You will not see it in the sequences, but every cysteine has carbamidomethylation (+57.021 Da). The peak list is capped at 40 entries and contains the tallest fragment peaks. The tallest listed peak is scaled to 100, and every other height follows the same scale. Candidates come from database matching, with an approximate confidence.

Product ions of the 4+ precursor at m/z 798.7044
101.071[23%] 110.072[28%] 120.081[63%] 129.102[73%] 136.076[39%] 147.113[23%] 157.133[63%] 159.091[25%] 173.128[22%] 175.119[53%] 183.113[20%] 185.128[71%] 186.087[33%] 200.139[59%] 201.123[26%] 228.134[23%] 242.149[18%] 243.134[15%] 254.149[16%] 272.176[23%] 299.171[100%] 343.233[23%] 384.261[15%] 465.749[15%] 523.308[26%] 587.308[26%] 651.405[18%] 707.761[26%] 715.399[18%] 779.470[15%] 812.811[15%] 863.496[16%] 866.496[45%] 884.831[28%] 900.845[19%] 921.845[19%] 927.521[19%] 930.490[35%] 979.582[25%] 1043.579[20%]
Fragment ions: 175.119 y1 +R, 587.308 y4 +KM[Oxidation]H, 715.399 y5 +K, 930.490 y7 +SQ, 465.749 y7^2, 1043.579 y8 +L, 707.761 y18^3, 812.811 y21^3 +LSD, 884.831 y23^3 +TD, 927.521 y24^3 +Q, 185.128 b2 +IA, 299.171 b3 +N, 523.308 y4-CH4SO, 651.405 y5-CH4SO, 866.496 y7-CH4SO, 979.582 y8-CH4SO, 157.133 a2, 173.128 int. LS-CO, 183.113 int. LS-H2O, 186.087 int. AN, 200.139 int. NL-CO, 201.123 int. LS, 228.134 int. NL, 242.149 int. LQ, 243.134 int. LE, 101.071 Imm-Q, 110.072 Imm-H
Potential peptides:
  IANLQTDLSDGLRLIALLEVLSQKKM[Oxidation]HR (90%)
PTMs: oxidation on M26
Theoretical neutral mass: 3190.7860 Da
Precursor mass error: +0.8 ppm
Explained intensity: 70%
Bonds covered: 11 of 27
Source protein: Filamin-A (FLNA, P21333)
Residues: 64-91
Order not fixed by the main ion series: I1-A2, T6-D7, L8-D10, G11-V20, S22-Q23, K25-H27

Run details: The sample material stems from Homo sapiens. The sample: material: primary fibroblasts; treatment: untreated control; extract: cytoplasmic fraction; method: LC-MS/MS data-dependent, Q Exactive, label-free. Protease: trypsin. Fragmentation was done with HCD.